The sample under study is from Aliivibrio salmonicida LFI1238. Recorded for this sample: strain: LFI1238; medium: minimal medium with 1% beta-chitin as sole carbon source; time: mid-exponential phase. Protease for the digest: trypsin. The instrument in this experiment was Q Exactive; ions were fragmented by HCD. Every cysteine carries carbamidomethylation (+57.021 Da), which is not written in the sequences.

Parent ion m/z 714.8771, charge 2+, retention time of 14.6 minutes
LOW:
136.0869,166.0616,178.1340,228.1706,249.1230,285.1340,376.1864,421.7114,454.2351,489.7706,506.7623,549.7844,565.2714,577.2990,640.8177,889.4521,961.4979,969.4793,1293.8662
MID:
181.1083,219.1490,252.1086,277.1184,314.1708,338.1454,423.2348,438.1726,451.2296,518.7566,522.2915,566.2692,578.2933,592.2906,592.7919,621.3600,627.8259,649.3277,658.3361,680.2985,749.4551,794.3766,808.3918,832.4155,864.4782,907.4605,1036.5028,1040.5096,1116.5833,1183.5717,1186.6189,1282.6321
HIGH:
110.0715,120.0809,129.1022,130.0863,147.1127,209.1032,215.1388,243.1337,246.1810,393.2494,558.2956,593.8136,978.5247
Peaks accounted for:
m/z 147.1127: y1
m/z 110.0715: imm H
m/z 129.1022: y1-H2O
m/z 593.8136: y10(2+)
m/z 243.1337: b2
m/z 130.0863: y1-NH3
m/z 215.1388: a2
m/z 246.1810: y2
m/z 558.2956: y9(2+)
m/z 978.5247: y8
m/z 209.1032: int. AH
m/z 120.0809: imm F
m/z 393.2494: y3
m/z 423.2348: a4
m/z 451.2296: b4
m/z 592.7919: b10(2+) isotope
m/z 658.3361: y11(2+)
m/z 181.1083: int. AH-CO
m/z 592.2906: b10(2+)
m/z 864.4782: y7
m/z 522.2915: y4
m/z 680.2985: b6
m/z 808.3918: b7
m/z 1036.5028: b9
m/z 314.1708: b3
m/z 1183.5717: b10
m/z 1282.6321: b11
m/z 252.1086: int. HN
m/z 749.4551: y6
m/z 518.7566: b9(2+)
m/z 907.4605: b8
m/z 338.1454: int. EAH
m/z 1186.6189: y10
m/z 621.3600: y5
m/z 649.3277: y11-H2O(2+)
m/z 277.1184: int. EF
m/z 438.1726: int. AHND
m/z 376.1864: int. VEF
m/z 549.7844: y9-NH3(2+)
m/z 228.1706: y2-H2O
m/z 489.7706: y8(2+)
m/z 249.1230: int. EF-CO
m/z 961.4979: y8-NH3
m/z 889.4521: b8-H2O
m/z 454.2351: b8(2+)
m/z 565.2714: b5
Peptide call: IEAHNDKVEFVK
Certainty: very strong
Other possibilities: none found
Modifications: none
Chemical formula: C64H101N17O20
Share of listed intensity explained: 89%
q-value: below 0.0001
Protein match: ABM domain-containing protein (VSAL_I1588, B6ELV5)
Residues: 11-22
Organism: Aliivibrio salmonicida
Observed mass: 1427.740 Da
Stretches of unproven order: none